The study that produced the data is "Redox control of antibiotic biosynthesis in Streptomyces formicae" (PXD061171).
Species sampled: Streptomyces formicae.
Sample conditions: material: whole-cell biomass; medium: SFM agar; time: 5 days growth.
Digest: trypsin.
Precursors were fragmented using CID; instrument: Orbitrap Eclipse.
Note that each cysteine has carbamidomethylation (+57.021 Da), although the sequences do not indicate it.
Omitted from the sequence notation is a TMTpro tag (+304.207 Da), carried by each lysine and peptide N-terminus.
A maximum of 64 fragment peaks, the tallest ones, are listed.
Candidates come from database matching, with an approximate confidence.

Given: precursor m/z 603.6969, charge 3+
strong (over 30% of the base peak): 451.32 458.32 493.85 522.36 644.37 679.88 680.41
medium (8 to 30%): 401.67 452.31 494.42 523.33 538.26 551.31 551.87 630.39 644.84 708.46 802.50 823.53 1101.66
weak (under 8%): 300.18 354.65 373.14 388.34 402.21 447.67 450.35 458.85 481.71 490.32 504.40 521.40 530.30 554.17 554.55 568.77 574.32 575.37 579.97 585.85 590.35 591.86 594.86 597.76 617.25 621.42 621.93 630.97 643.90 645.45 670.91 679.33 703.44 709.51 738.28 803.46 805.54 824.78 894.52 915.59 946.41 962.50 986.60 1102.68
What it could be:
1. AVVEVLADWAK (confidence 99%)
Modified residues: only the fixed ones | Formula: C72[13C]14H139N15[15N]4O22 | Calculated mass: 1808.0693 Da | Precursor mass error: -0.2 ppm | Explained intensity: 30% | Bond coverage: 7 of 10 | Protein match: DNA 3'-5' helicase (KY5_5947c, A0A291QHP7) | Residues: 588-598 | Neutral mass: 1808.069 Da | Stretches of unproven order: A1-E4
Annotated peaks: [(451.32, "y1"), (522.36, "y2"), (1101.66, "b8"), (708.46, "y3"), (802.50, "b5"), (1102.68, "b8 isotope"), (703.44, "b4"), (915.59, "b6"), (894.52, "y5"), (986.60, "b7")]